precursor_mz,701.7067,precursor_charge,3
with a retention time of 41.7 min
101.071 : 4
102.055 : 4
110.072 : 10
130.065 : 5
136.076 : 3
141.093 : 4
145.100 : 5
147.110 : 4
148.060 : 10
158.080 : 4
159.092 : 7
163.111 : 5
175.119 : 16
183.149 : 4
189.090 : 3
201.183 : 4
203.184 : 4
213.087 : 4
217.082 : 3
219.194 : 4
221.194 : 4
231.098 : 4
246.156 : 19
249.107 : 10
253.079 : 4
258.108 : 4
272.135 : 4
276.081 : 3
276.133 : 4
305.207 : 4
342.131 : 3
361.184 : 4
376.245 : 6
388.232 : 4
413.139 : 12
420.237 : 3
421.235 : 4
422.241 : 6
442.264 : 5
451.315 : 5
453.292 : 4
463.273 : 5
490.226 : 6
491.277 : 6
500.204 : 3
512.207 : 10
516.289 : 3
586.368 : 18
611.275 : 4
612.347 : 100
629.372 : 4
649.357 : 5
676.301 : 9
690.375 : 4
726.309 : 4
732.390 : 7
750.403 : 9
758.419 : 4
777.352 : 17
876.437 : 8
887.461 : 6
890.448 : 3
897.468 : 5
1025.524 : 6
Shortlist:
#1 [iTRAQ8plex]-ADAQADLNLEEIQGGVR [secure]
PTMs: an iTRAQ 8-plex tag on the N-terminus | Theoretical neutral mass: 2102.0911 Da | Matched intensity: 36% | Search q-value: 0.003 | Measured neutral mass: 2102.098 Da | Order not shown by the fragments: A3-Q4, A5-D6, L7-L9, G14-V16
Annotation: 101.071 is imm Q, 102.055 is imm E, 175.119 is y1, 376.245 is b1, 388.232 is y4, 491.277 is b2, 516.289 is y5, 612.347 is y6-NH3, 629.372 is y6, 690.375 is b4, 758.419 is y7, 876.437 is b6, 887.461 is y8

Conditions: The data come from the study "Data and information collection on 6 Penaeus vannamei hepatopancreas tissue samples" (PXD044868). Species of origin: Penaeus vannamei. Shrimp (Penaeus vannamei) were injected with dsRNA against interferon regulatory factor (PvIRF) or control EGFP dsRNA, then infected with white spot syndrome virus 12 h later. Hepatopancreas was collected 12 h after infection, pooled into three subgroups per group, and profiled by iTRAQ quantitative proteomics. Sample conditions: material: hepatopancreas; treatment: white spot syndrome virus infection; time: 12 h post infection. For digestion, trypsin was used. Instrument = Q Exactive HF.